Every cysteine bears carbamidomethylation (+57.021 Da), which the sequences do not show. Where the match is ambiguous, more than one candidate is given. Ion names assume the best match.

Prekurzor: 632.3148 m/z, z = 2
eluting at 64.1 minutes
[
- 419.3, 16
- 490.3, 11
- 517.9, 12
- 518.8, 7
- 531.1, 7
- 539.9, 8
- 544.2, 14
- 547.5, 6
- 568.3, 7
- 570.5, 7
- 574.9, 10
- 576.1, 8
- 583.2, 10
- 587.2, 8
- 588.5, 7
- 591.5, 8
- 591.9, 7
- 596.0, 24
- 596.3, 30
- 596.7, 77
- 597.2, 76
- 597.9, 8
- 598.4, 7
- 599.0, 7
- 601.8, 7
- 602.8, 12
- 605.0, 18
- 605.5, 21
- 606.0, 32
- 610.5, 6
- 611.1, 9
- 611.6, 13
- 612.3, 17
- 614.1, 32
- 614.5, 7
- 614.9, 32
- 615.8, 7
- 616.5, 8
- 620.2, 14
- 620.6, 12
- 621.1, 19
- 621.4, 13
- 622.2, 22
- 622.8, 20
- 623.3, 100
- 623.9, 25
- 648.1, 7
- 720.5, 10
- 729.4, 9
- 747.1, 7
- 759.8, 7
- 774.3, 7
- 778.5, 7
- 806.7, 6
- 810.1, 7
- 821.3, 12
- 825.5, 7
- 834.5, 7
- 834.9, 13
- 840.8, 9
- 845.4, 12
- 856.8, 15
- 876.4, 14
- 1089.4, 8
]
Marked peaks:
419.3  y3
490.3  y4
544.2  b5
623.3  precursor-H2O 2+
720.5  y6
774.3  b7
821.3  y7
845.4  b8
1089.4  b10
Proposed sequence: (ac)-ANSQTVMAMIR - secure
Mass error: +3.1 ppm
Neutral mass: 1262.615 Da
Residues the ladder does not order: A1-Q4, V6-M7, M9-I10

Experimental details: Species: Arabidopsis thaliana. Seedlings grown 12 days on Cu-sufficient or Cu-deficient plates; TST-AGO1 complexes purified on Strep-Tactin XT; short SDS-PAGE, in-gel trypsin digestion, C18 desalting; nanoLC C18 60 min gradient, Orbitrap Fusion positive DDA Top50 with CID ion-trap MS/MS. Sample conditions: strain: Col-0; material: seedlings; time: 12 days growth; extract: Strep-Tactin affinity purification of TST-AGO1 complexes. The proteins were cleaved with trypsin. Instrument = Orbitrap Fusion; fragmentation = CID. Low-resolution MS/MS; allow 0.5 m/z on fragment masses.